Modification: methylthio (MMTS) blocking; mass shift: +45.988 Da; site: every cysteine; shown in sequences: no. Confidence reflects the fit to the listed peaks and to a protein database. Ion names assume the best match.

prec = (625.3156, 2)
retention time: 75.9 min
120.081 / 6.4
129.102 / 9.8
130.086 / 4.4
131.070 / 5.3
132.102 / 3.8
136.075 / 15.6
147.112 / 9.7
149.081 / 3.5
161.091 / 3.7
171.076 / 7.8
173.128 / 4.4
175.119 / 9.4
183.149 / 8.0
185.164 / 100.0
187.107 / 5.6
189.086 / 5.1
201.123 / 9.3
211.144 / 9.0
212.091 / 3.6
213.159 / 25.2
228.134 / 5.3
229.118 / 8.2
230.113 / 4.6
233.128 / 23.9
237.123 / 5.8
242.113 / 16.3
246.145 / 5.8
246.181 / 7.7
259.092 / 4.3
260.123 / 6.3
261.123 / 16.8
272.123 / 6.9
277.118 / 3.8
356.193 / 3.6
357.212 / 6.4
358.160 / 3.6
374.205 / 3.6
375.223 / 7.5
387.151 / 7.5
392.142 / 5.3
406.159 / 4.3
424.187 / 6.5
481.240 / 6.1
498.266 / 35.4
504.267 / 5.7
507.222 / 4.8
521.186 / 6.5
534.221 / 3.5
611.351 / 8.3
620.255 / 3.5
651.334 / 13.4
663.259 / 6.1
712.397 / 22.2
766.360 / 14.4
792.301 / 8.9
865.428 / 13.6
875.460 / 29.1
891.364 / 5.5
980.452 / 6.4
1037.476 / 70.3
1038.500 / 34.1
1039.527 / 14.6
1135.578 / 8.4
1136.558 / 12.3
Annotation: 147.112 [y1], 246.181 [y2], 375.223 [y3], 504.267 [y4], 651.334 [y5], 766.360 [y6], 865.428 [y7], 980.452 [y8], 1037.476 [y9], 213.159 [b2], 129.102 [y1-H2O], 130.086 [y1-NH3], 357.212 [y3-H2O], 185.164 [a2], 201.123 [int EV-CO], 229.118 [int EV], 259.092 [int EE], 272.123 [int VGD], 277.118 [int FE], 358.160 [int EEV], 387.151 [int GDVD], 392.142 [int DFE], 406.159 [int FEE], 521.186 [int DFEE], 120.081 [imm(F)]
What it could be:
* LVGDVDFEEVK (99%)
Elemental formula: C56H88N12O20; Mass error: -5.7 ppm; Backbone bonds with an ion: 9 of 10; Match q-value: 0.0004; Species: Marchantia polymorpha; Precursor neutral mass: 1248.617 Da; Order taken from the database: L1-V2

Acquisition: Sample: Marchantia polymorpha. Digestion enzyme: trypsin. Fragment spectra were generated by HCD and measured on Orbitrap Exploris 480.